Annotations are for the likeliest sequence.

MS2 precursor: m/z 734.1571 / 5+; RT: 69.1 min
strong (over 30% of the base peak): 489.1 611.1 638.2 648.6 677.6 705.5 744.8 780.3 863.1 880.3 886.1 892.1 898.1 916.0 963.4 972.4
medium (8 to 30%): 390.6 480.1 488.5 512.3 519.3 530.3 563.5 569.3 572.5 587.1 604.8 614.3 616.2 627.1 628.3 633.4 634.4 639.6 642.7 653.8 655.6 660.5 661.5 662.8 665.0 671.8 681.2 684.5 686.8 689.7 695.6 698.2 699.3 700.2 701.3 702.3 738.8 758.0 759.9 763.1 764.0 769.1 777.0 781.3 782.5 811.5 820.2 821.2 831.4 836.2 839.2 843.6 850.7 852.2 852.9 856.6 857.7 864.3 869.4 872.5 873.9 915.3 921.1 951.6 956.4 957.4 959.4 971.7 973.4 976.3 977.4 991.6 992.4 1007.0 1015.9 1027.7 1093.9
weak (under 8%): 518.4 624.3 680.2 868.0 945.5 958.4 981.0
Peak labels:
mz,ion
519.3,y4
633.4,y5 +N
780.3,y6 +F
863.1,y17²⁺
972.4,b17²⁺
648.6,b17³⁺
677.6,b18³⁺ +S
744.8,b20³⁺ +TT
898.1,b26³⁺
634.4,y5+i
781.3,y6+i
Matches: {"SKGKITYLKGEAM(+15.99)QYDLSTTGGNSGSPVFNEKNE": 0.90}
PTMs: oxidation on M13; Molecular formula: C157H248N42O57S; Calculated mass: 3665.7519 Da; Precursor error: -0.8 ppm; Bond coverage: 7 of 33; Source protein: Glutamyl endopeptidase (sspA, P0C1U8); Organism: Staphylococcus aureus; Precursor neutral mass: 3665.749 Da

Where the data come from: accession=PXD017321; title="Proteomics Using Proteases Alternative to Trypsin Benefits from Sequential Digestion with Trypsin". Sampled organism(s): Schizosaccharomyces pombe OY26. Sample details: strain: oy26; material: whole cell lysate; extract: in-gel digest with GluC. Proteolysis was carried out with Glu-C. For these measurements the instrument was LTQ Orbitrap Elite and fragmentation was done by CID. Fragment masses are of low resolution, good to about 0.5 m/z.